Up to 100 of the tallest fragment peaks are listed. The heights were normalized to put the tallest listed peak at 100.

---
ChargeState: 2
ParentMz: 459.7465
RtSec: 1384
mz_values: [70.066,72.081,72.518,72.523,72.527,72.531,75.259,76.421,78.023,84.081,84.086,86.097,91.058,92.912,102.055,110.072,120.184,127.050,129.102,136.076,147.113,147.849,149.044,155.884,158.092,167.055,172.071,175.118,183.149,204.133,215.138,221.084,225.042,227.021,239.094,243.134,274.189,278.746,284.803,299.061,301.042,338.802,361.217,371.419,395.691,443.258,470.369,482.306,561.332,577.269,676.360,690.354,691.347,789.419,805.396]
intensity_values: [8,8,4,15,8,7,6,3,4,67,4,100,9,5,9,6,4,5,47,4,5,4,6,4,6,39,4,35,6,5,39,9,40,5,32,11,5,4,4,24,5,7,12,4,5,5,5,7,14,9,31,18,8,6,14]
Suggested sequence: LEDTVSVR (confident)
Monoisotopic mass: 917.4818 Da | Share of listed intensity explained: 38% | Bonds covered: 6 of 7 | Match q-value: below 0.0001 | From protein: 4-diphosphocytidyl-2-C-methyl-D-erythritol kinase (ispE, A0A0K2G7X7) | Position in protein: 45-52 | Protein's organism: Nitrospira moscoviensis | Order not fixed by the main ion series: T4-V5
Peak identities:
72.081,immonium V
86.097,immonium L/I
102.055,immonium E
158.092,y1-NH3
175.118,y1
215.138,a2
243.134,b2
274.189,y2
361.217,y3
443.258,y4-NH3
561.332,y5
676.360,y6
805.396,y7

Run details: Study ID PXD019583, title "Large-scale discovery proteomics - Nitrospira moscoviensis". Sample from Nitrospira moscoviensis. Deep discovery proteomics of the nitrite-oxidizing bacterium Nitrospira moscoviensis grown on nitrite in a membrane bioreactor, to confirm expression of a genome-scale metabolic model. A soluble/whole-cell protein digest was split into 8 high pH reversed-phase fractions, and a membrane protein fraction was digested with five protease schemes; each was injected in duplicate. Sample conditions: run type: fraction series; strain: M-1; genome: NZ_CP011801.1; material: cells; medium: NOB mineral salts medium with nitrite; setting: membrane bioreactor, steady state; extract: soluble protein fraction, high pH reversed-phase fractionated; fraction: high pH fraction 8. The peptides result from digestion with trypsin. Run on Q Exactive.